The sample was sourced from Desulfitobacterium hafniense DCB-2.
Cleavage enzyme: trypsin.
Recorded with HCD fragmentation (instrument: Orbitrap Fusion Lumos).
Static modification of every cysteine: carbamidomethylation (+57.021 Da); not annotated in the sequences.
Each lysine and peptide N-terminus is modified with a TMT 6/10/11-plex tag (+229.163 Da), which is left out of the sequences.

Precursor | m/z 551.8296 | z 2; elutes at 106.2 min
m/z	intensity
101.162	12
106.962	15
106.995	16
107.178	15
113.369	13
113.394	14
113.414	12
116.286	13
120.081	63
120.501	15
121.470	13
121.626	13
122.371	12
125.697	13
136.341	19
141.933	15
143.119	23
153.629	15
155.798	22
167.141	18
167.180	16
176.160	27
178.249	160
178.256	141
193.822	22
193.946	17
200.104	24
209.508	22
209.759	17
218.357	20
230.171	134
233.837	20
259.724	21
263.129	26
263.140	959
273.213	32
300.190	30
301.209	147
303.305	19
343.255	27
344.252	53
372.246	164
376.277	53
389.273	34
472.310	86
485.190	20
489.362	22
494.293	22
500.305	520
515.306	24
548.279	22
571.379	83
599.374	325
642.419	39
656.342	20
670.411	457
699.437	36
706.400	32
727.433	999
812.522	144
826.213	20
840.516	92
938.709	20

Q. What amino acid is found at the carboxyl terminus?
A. Phenylalanine (F)

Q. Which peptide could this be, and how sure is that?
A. AAQVAGIPF, firm

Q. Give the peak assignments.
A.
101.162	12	?
106.962	15	?
106.995	16	?
107.178	15	?
113.369	13	?
113.394	14	?
113.414	12	?
116.286	13	?
120.081	63	immonium F
120.501	15	?
121.470	13	?
121.626	13	?
122.371	12	?
125.697	13	?
136.341	19	?
141.933	15	?
143.119	23	?
153.629	15	?
155.798	22	?
167.141	18	?
167.180	16	?
176.160	27	?
178.249	160	?
178.256	141	?
193.822	22	?
193.946	17	?
200.104	24	internal-AQ
209.508	22	?
209.759	17	?
218.357	20	?
230.171	134	tag ion
233.837	20	?
259.724	21	?
263.129	26	?
263.140	959	y2
273.213	32	a1
300.190	30	?
301.209	147	b1
303.305	19	?
343.255	27	?
344.252	53	a2
372.246	164	b2
376.277	53	?
389.273	34	?
472.310	86	a3
485.190	20	?
489.362	22	?
494.293	22	?
500.305	520	b3
515.306	24	?
548.279	22	?
571.379	83	a4
599.374	325	b4
642.419	39	a5
656.342	20	?
670.411	457	b5
699.437	36	a6
706.400	32	?
727.433	999	b6
812.522	144	a7
826.213	20	?
840.516	92	b7
938.709	20	?

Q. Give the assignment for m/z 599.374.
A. m/z: 599.374 | Ion: b4 | Description: the first 4 residues (AAQV), charge 1+

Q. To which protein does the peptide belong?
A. HAD-superfamily hydrolase, subfamily IA, variant 1 (Dhaf_1082, B8FZR8), residues 189 to 197.

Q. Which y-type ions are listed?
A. y2.